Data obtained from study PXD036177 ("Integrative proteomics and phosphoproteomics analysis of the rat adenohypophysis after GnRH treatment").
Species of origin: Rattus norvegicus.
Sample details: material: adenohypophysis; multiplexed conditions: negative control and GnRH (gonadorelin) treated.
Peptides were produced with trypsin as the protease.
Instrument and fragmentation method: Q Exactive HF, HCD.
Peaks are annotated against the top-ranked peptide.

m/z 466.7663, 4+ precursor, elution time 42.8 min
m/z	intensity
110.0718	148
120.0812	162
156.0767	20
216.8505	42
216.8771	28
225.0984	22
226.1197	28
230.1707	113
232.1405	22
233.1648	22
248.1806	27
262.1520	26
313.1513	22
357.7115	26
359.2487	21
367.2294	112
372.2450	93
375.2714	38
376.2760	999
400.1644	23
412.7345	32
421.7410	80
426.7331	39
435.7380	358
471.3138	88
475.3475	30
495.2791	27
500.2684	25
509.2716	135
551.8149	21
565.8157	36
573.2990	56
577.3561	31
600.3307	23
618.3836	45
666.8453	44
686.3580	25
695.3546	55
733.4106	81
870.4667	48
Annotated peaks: 376.2760 = y1 +K(tmt); 475.3475 = y2 +V; 372.2450 = b2 +(tmt)-AA; 471.3138 = b3 +V; 618.3836 = b4 +F; 733.4106 = b5 +N(deam); 870.4667 = b6 +H; 435.7380 = b6(2+); 509.2716 = b7(2+) +F; 565.8157 = b8(2+) +I; 666.8453 = b10(2+) +SD; 695.3546 = b11(2+) +G; 359.2487 = y1-17; 426.7331 = b6-18(2+); 500.2684 = b7-18(2+); 600.3307 = b9-18(2+); 400.1644 = FN(deam)H internal; 110.0718 = immonium H; 120.0812 = immonium F; 230.1707 = whole tag
Peptide: (tmt)-AAVFN(deam)HFISDGVK(tmt) (0.99)
Modifications: a TMT 6/10/11-plex tag on the N-terminus, deamidation on N5 and a TMT 6/10/11-plex tag on K13
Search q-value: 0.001
Taxon: Rattus norvegicus